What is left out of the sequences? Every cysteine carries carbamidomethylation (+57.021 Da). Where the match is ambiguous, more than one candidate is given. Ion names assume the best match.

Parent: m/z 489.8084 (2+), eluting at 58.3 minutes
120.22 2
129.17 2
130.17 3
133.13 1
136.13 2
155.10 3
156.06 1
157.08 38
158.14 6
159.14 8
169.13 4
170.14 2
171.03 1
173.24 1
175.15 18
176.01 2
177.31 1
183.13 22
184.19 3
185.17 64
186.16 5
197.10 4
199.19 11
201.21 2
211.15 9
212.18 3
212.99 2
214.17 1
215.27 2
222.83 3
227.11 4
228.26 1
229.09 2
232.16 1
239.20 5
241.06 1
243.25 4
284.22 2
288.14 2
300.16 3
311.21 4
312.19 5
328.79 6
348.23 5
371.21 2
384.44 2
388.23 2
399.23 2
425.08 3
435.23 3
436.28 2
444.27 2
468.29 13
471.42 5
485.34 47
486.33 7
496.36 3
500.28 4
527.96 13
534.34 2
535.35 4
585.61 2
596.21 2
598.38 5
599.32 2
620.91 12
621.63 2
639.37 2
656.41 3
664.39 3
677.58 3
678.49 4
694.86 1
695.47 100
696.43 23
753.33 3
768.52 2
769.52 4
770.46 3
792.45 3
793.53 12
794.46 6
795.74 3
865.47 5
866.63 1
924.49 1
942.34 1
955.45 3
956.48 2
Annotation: 175.15 -> y1; 388.23 -> y3; 485.34 -> y4; 598.38 -> y5; 695.47 -> y6; 348.23 -> y6^2; 865.47 -> y8; 185.17 -> b2; 284.22 -> b3; 468.29 -> y4-NH3; 678.49 -> y6-NH3; 157.08 -> a2; 486.33 -> y4 13C; 599.32 -> y5 13C; 696.43 -> y6 13C; 866.63 -> y8 13C
Possible sequences: {"IAVPIPNVR": "99%"}
Calculated mass: 977.6022 Da | Precursor error: +0.0 ppm | Matched intensity: 56% | Cleavages seen: 7 of 8 | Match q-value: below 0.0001 | Species: Mycolicibacterium smegmatis | Measured neutral mass: 977.602 Da | Order not fixed by the main ion series: N7-V8

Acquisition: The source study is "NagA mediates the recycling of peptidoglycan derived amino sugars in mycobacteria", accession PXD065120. Sample organism: Mycolicibacterium smegmatis. Conditions of this sample: material: whole cells; medium: Middlebrook 7H9; time: mid-exponential phase (OD600 0.8); genotype: wild type. The enzyme used for digestion was trypsin. Measurements were performed with Orbitrap Fusion as the instrument. Fragment tolerance: 0.5 m/z.